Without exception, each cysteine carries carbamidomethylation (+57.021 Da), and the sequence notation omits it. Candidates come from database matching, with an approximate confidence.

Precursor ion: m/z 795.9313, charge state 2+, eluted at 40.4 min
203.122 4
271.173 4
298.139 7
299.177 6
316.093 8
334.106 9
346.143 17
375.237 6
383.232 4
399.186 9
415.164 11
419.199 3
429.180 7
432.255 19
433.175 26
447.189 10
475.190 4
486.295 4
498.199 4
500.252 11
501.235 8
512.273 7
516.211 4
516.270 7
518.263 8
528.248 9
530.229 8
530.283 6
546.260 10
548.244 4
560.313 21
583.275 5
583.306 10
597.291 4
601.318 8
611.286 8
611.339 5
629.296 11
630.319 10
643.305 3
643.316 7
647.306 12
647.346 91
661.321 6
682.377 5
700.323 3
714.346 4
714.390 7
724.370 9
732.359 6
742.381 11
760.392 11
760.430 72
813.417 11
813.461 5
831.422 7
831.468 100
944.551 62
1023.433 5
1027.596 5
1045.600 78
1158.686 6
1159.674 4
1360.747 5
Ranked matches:
* VMDSLTLAISQGSLR [99%]
Modifications: none
Theoretical neutral mass: 1589.8447 Da
Explained intensity: 76%
Bond coverage: 11 of 14
Species: Caulobacter vibrioides
Order not shown by the fragments: V1-M2, S13-R15
Assigned peaks: y(8) (831.468), y(6) (647.346), y(10) (1045.600), y(7) (760.430), y(9) (944.551), b(4) (433.175), y(5) (560.313), y(4) (432.255), b(3) (346.143), b(6) (647.306), b(7)-18 (742.381), b(6)-18 (629.296), b(8)-18 (813.417), b(4)-18 (415.164), b(7) (760.392), b(5) (546.260), int. MDSL (447.189), y(6)-17 (630.319), int. MDS (334.106), b(5)-18 (528.248), a(5) (518.263), b(8) (831.422), y(3) (375.237), y(11) (1158.686), y(13) (1360.747), y(10)-18 (1027.596), y(8)-18 (813.461), y(2)-17 (271.173), a(2) (203.122)

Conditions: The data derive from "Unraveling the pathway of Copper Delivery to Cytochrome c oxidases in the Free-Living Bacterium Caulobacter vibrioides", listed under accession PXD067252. Sample origin: Caulobacter vibrioides NA1000. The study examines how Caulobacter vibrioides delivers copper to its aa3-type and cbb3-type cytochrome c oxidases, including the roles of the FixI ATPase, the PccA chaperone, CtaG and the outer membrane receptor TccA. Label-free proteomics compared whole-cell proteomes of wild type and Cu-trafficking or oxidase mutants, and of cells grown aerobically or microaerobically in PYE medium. Conditions of this sample: strain: NA1000; material: whole cells. Proteolysis was carried out with trypsin. Measured on timsTOF Pro.